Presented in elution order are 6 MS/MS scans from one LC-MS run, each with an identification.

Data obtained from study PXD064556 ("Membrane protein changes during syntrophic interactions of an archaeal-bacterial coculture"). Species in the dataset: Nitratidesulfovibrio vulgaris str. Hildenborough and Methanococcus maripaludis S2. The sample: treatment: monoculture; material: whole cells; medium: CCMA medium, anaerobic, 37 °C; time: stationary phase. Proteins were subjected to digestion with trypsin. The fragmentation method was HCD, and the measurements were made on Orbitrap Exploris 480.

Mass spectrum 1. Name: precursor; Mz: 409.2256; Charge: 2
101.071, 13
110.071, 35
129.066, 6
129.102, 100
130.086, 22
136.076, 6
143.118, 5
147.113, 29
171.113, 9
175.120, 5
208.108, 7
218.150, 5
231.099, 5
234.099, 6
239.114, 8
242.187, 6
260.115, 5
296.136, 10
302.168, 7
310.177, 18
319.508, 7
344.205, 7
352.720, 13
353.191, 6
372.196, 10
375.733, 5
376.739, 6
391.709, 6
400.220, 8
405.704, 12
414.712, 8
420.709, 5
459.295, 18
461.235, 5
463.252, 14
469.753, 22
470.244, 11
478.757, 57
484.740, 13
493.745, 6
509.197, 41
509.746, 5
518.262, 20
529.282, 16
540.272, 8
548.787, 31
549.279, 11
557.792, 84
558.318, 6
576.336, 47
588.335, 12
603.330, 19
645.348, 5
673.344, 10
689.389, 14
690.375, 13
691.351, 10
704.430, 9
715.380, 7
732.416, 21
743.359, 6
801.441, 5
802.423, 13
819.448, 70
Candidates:
- GATEIQAK	strong, 90%
Elemental formula: C34H60N10O13
Theoretical neutral mass: 816.4341 Da
Error: +3.1 ppm
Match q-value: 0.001
Protein: YcaO domain-containing protein (MMP1056, Q6LYD5)
Matched peaks:
101.071, 13 a2+
110.071, 35 none
129.066, 6 b2+
129.102, 100 y1-H2O+
130.086, 22 y1-NH3+
136.076, 6 none
143.118, 5 none
147.113, 29 y1+
171.113, 9 none
175.120, 5 none
208.108, 7 none
218.150, 5 y2+
231.099, 5 none
234.099, 6 none
239.114, 8 none
242.187, 6 none
260.115, 5 none
296.136, 10 none
302.168, 7 none
310.177, 18 none
319.508, 7 none
344.205, 7 none
352.720, 13 none
353.191, 6 none
372.196, 10 y7-NH3++
375.733, 5 none
376.739, 6 none
391.709, 6 none
400.220, 8 p-H2O++
405.704, 12 none
414.712, 8 none
420.709, 5 none
459.295, 18 y4+
461.235, 5 none
463.252, 14 none
469.753, 22 none
470.244, 11 none
478.757, 57 none
484.740, 13 none
493.745, 6 none
509.197, 41 none
509.746, 5 none
518.262, 20 none
529.282, 16 none
540.272, 8 none
548.787, 31 none
549.279, 11 none
557.792, 84 none
558.318, 6 none
576.336, 47 none
588.335, 12 y5+
603.330, 19 none
645.348, 5 none
673.344, 10 none
689.389, 14 y6+
690.375, 13 none
691.351, 10 none
704.430, 9 none
715.380, 7 none
732.416, 21 none
743.359, 6 none
801.441, 5 none
802.423, 13 none
819.448, 70 none

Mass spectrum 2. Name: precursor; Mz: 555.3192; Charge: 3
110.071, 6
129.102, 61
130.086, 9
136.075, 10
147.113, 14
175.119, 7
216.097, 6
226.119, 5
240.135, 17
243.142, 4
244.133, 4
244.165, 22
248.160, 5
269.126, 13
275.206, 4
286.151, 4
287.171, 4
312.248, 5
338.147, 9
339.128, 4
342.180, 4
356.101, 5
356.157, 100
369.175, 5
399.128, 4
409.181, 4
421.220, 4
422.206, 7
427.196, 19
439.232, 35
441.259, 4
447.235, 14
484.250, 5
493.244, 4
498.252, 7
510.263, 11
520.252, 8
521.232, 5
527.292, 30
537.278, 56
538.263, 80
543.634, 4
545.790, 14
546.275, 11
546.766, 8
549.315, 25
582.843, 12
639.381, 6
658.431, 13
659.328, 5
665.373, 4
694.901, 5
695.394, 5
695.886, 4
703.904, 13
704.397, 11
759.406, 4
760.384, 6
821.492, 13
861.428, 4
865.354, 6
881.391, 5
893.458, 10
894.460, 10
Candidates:
- EKEISQKYGLVNKK	very strong, 99%
Elemental formula: C74H126N20O23
Theoretical neutral mass: 1662.9305 Da
Error: +3.2 ppm
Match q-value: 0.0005
Protein: Small ribosomal subunit protein uS4 (rps4, Q6LXN0)
Matched peaks:
110.071, 6 none
129.102, 61 y1-H2O+
130.086, 9 y1-NH3+
136.075, 10 Imm-Y
147.113, 14 y1+
175.119, 7 none
216.097, 6 none
226.119, 5 none
240.135, 17 b2-H2O+
243.142, 4 none
244.133, 4 none
244.165, 22 none
248.160, 5 none
269.126, 13 none
275.206, 4 y2+
286.151, 4 none
287.171, 4 none
312.248, 5 none
338.147, 9 none
339.128, 4 none
342.180, 4 none
356.101, 5 none
356.157, 100 none
369.175, 5 b3-H2O+
399.128, 4 none
409.181, 4 none
421.220, 4 none
422.206, 7 none
427.196, 19 none
439.232, 35 none
441.259, 4 none
447.235, 14 none
484.250, 5 none
493.244, 4 none
498.252, 7 none
510.263, 11 none
520.252, 8 none
521.232, 5 none
527.292, 30 none
537.278, 56 none
538.263, 80 none
543.634, 4 none
545.790, 14 none
546.275, 11 none
546.766, 8 none
549.315, 25 p-H2O+++
582.843, 12 y10++
639.381, 6 y11++
658.431, 13 y6+
659.328, 5 none
665.373, 4 none
694.901, 5 y12-H2O++
695.394, 5 y12-NH3++
695.886, 4 none
703.904, 13 y12++
704.397, 11 none
759.406, 4 b13++
760.384, 6 none
821.492, 13 y7+
861.428, 4 none
865.354, 6 none
881.391, 5 none
893.458, 10 none
894.460, 10 none

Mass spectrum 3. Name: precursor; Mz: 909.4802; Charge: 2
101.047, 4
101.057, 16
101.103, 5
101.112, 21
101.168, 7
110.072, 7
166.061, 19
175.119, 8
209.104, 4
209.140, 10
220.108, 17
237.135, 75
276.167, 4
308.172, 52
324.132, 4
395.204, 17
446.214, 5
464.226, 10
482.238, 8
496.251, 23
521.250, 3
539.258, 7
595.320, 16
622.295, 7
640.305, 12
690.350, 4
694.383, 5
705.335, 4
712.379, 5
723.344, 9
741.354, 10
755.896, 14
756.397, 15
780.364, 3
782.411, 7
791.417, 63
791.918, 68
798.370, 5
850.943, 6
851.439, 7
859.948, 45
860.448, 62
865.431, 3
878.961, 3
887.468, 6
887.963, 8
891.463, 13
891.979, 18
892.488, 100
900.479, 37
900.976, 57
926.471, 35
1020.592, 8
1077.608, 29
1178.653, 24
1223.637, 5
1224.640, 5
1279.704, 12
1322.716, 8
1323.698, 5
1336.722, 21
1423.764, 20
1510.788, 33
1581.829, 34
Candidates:
- VHASSGTTGKPTVVGYTR	very strong, 99%
Elemental formula: C78H128N24O26
Theoretical neutral mass: 1816.9432 Da
Error: +1.5 ppm
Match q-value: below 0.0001
Protein: Coenzyme F390 synthetase II (MMP0715, Q6LZB4)
Matched peaks:
101.047, 4 none
101.057, 16 none
101.103, 5 none
101.112, 21 none
101.168, 7 none
110.072, 7 Imm-H
166.061, 19 none
175.119, 8 y1+
209.104, 4 internal HA
209.140, 10 a2+
220.108, 17 none
237.135, 75 b2+
276.167, 4 y2+
308.172, 52 b3+
324.132, 4 none
395.204, 17 b4+
446.214, 5 none
464.226, 10 b5-H2O+
482.238, 8 b5+
496.251, 23 y4+
521.250, 3 b6-H2O+
539.258, 7 b6+
595.320, 16 y5+
622.295, 7 b7-H2O+
640.305, 12 b7+
690.350, 4 none
694.383, 5 y6+
705.335, 4 none
712.379, 5 y14++
723.344, 9 b8-H2O+
741.354, 10 b8+
755.896, 14 y15++
756.397, 15 y15++ iso1
780.364, 3 b9-H2O+
782.411, 7 y16-H2O++
791.417, 63 y16++
791.918, 68 y16++ iso1
798.370, 5 b9+
850.943, 6 y17-H2O++
851.439, 7 y17-NH3++
859.948, 45 y17++
860.448, 62 y17++ iso1
865.431, 3 none
878.961, 3 none
887.468, 6 none
887.963, 8 none
891.463, 13 none
891.979, 18 none
892.488, 100 y8+
900.479, 37 p-H2O++
900.976, 57 p-H2O++ iso1
926.471, 35 b10+
1020.592, 8 y9+
1077.608, 29 y10+
1178.653, 24 y11+
1223.637, 5 b13+
1224.640, 5 b13+ iso1
1279.704, 12 y12+
1322.716, 8 b14+
1323.698, 5 none
1336.722, 21 y13+
1423.764, 20 y14+
1510.788, 33 y15+
1581.829, 34 y16+

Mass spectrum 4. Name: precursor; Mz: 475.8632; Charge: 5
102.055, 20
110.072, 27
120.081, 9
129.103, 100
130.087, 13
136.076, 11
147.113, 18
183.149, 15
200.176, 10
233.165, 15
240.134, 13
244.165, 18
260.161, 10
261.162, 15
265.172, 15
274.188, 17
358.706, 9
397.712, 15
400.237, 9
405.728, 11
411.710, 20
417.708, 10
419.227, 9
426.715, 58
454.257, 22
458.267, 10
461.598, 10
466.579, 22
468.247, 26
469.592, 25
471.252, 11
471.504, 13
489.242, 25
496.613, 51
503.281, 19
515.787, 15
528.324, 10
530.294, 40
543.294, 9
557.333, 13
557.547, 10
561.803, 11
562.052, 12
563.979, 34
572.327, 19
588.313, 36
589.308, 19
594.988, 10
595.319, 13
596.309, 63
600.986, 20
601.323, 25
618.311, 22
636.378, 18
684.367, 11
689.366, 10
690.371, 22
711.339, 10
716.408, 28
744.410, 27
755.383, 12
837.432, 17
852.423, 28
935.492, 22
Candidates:
- IKESVETTSEKINSIKVNAER	very strong, 99%
Elemental formula: C100H175N29O37
Theoretical neutral mass: 2374.2704 Da
Error: +3.9 ppm
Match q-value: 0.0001
Protein: Methyl-accepting chemotaxis protein (MCP) (MMP0929, Q6LYQ9)
Matched peaks:
102.055, 20 Imm-E
110.072, 27 none
120.081, 9 none
129.103, 100 none
130.087, 13 none
136.076, 11 none
147.113, 18 none
183.149, 15 none
200.176, 10 none
233.165, 15 none
240.134, 13 none
244.165, 18 none
260.161, 10 none
261.162, 15 none
265.172, 15 none
274.188, 17 none
358.706, 9 y6++
397.712, 15 none
400.237, 9 none
405.728, 11 none
411.710, 20 none
417.708, 10 none
419.227, 9 none
426.715, 58 none
454.257, 22 none
458.267, 10 b4+
461.598, 10 none
466.579, 22 none
468.247, 26 none
469.592, 25 none
471.252, 11 none
471.504, 13 none
489.242, 25 y4+
496.613, 51 y13+++
503.281, 19 none
515.787, 15 y9++
528.324, 10 none
530.294, 40 y14+++
543.294, 9 none
557.333, 13 b5+
557.547, 10 none
561.803, 11 none
562.052, 12 none
563.979, 34 y15+++
572.327, 19 y10++
588.313, 36 y5+
589.308, 19 none
594.988, 10 none
595.319, 13 none
596.309, 63 none
600.986, 20 none
601.323, 25 none
618.311, 22 none
636.378, 18 y11++
684.367, 11 none
689.366, 10 none
690.371, 22 none
711.339, 10 none
716.408, 28 y6+
744.410, 27 y13++
755.383, 12 none
837.432, 17 none
852.423, 28 none
935.492, 22 none

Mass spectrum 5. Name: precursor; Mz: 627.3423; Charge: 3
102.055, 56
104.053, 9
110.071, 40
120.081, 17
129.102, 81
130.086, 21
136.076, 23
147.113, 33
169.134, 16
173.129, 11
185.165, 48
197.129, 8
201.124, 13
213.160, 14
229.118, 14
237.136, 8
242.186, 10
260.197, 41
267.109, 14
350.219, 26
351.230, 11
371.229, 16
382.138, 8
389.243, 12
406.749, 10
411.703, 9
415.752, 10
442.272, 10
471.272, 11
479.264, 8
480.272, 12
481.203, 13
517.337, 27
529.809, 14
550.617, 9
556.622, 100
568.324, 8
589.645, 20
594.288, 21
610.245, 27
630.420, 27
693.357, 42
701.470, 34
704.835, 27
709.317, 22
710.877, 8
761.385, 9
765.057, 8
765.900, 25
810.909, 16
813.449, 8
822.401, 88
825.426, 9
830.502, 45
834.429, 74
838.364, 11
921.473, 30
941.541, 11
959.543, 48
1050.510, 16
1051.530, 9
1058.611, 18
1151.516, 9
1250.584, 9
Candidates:
- IVHEDVEVEEALKEIK	very strong, 99%
Elemental formula: C83H138N20O29
Theoretical neutral mass: 1878.9939 Da
Error: +6.0 ppm
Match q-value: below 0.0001
Protein: 2-amino-3,7-dideoxy-D-threo-hept-6-ulosonate synthase (aroA', Q6LZE3)
Matched peaks:
102.055, 56 Imm-E
104.053, 9 none
110.071, 40 Imm-H
120.081, 17 none
129.102, 81 y1-H2O+
130.086, 21 y1-NH3+
136.076, 23 none
147.113, 33 y1+
169.134, 16 none
173.129, 11 none
185.165, 48 a2+
197.129, 8 none
201.124, 13 internal VE-CO
213.160, 14 b2+
229.118, 14 internal VE
237.136, 8 internal VH
242.186, 10 y2-H2O+
260.197, 41 y2+
267.109, 14 internal HE
350.219, 26 b3+
351.230, 11 y6++
371.229, 16 y3-H2O+
382.138, 8 internal HED
389.243, 12 y3+
406.749, 10 y7-H2O++
411.703, 9 b7++
415.752, 10 y7++
442.272, 10 none
471.272, 11 y8-H2O++
479.264, 8 b4+
480.272, 12 y8++
481.203, 13 internal VHED
517.337, 27 y4+
529.809, 14 y9++
550.617, 9 none
556.622, 100 y14+++
568.324, 8 none
589.645, 20 y15+++
594.288, 21 b5+
610.245, 27 none
630.420, 27 y5+
693.357, 42 b6+
701.470, 34 none
704.835, 27 none
709.317, 22 none
710.877, 8 none
761.385, 9 none
765.057, 8 none
765.900, 25 y13++
810.909, 16 b14++
813.449, 8 none
822.401, 88 b7+
825.426, 9 y14-H2O++
830.502, 45 y7+
834.429, 74 y14++
838.364, 11 none
921.473, 30 b8+
941.541, 11 y8-H2O+
959.543, 48 y8+
1050.510, 16 b9+
1051.530, 9 none
1058.611, 18 y9+
1151.516, 9 none
1250.584, 9 b11+

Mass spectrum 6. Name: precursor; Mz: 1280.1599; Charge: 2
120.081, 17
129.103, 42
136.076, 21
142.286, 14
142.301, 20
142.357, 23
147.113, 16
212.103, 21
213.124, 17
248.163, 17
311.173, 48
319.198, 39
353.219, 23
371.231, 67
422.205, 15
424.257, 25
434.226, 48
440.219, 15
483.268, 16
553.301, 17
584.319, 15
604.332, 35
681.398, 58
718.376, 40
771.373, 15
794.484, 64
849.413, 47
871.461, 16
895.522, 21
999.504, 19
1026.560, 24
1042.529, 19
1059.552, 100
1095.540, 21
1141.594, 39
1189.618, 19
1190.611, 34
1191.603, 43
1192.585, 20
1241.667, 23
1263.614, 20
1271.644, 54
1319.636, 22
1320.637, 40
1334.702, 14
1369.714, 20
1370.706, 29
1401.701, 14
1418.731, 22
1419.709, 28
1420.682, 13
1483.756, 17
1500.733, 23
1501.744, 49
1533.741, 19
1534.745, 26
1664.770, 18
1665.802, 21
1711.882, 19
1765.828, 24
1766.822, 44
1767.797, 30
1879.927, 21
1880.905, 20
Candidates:
- KLEPNVITMDVEMPIMNGIDATK	very strong, 99%
Elemental formula: C110H187N27O36S3
Theoretical neutral mass: 2558.2794 Da
Error: +10.1 ppm
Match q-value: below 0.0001
Protein: Protein-glutamate methylesterase/protein-glutamine glutaminase (cheB, P62647)
Matched peaks:
120.081, 17 none
129.103, 42 y1-H2O+
136.076, 21 none
142.286, 14 none
142.301, 20 none
142.357, 23 none
147.113, 16 y1+
212.103, 21 internal PN
213.124, 17 none
248.163, 17 y2+
311.173, 48 internal PNV
319.198, 39 y3+
353.219, 23 b3-H2O+
371.231, 67 b3+
422.205, 15 none
424.257, 25 internal PNVI
434.226, 48 y4+
440.219, 15 none
483.268, 16 none
553.301, 17 none
584.319, 15 none
604.332, 35 y6+
681.398, 58 b6+
718.376, 40 y7+
771.373, 15 none
794.484, 64 b7+
849.413, 47 y8+
871.461, 16 none
895.522, 21 b8+
999.504, 19 none
1026.560, 24 b9+
1042.529, 19 y10-NH3+
1059.552, 100 y10+
1095.540, 21 none
1141.594, 39 b10+
1189.618, 19 none
1190.611, 34 y11+
1191.603, 43 none
1192.585, 20 none
1241.667, 23 none
1263.614, 20 none
1271.644, 54 p-NH3++
1319.636, 22 y12+
1320.637, 40 none
1334.702, 14 none
1369.714, 20 b12+
1370.706, 29 b12+ iso1
1401.701, 14 y13-NH3+
1418.731, 22 none
1419.709, 28 none
1420.682, 13 none
1483.756, 17 none
1500.733, 23 b13+
1501.744, 49 none
1533.741, 19 y14+
1534.745, 26 y14+ iso1
1664.770, 18 y15+
1665.802, 21 none
1711.882, 19 none
1765.828, 24 y16+
1766.822, 44 y16+ iso1
1767.797, 30 none
1879.927, 21 none
1880.905, 20 none